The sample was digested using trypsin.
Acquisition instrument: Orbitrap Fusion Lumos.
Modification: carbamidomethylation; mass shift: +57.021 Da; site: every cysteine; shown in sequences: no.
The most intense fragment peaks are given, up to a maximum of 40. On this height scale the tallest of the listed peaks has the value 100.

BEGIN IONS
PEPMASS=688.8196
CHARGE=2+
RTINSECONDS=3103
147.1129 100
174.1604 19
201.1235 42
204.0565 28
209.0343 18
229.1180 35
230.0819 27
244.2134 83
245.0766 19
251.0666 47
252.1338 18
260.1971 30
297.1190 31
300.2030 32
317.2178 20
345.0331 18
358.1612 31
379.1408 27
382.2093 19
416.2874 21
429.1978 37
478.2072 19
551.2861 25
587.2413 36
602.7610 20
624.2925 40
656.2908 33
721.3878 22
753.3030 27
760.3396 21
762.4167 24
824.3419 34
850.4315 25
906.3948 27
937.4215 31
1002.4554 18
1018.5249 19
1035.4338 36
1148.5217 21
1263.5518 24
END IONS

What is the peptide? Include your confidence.
1) IDIENNESEWK, probability 99%

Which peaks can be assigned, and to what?
y1 +K 147.1129; y7 906.3948; y8 +E 1035.4338; y9 +I 1148.5217; y10 +D 1263.5518; b2 +ID 229.1180; a2 201.1235; int(DIE) 358.1612

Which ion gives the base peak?
m/z 147.1129 is labelled y1, which refers to the last residue (K), charge 1+.

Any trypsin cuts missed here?
No missed sites.